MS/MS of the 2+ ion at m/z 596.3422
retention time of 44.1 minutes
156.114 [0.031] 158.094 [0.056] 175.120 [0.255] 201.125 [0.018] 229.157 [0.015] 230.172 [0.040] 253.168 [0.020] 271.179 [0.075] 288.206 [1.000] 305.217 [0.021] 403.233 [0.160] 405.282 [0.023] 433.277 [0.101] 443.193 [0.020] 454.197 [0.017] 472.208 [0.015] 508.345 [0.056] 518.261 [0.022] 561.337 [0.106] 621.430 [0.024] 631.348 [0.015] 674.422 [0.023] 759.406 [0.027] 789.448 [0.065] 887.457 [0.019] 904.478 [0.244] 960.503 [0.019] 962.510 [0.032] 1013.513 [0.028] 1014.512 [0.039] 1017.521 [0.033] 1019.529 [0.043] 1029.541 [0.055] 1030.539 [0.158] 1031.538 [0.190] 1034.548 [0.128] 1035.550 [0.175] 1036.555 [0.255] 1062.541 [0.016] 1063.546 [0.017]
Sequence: [TMTpro]-QQLDDLR
Assignment confidence: 65%
Other possibilities: [TMTpro]-QQLDDIR (35%)
Precursor neutral mass: 1190.670 Da
Fragment annotation (best match):
ion	m/z
y(1)-NH3	158.094
y(1)	175.120
y(2)-NH3	271.179
y(2)	288.206
cleaved tag	305.217
y(3)	403.233
a(1)	405.282
b(1)	433.277
int(QLDD)	472.208
y(4)	518.261
b(2)	561.337
y(5)	631.348
b(3)	674.422
y(6)	759.406
b(4)	789.448
b(5)-NH3	887.457
b(5)	904.478

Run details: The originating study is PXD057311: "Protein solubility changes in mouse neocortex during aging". Source organism: Mus musculus. Sample details: run type: fraction series; material: neocortex; fraction: basic pH fraction 42. Cleaved with trypsin. Instrument: Orbitrap Exploris 480 (fragmentation by HCD).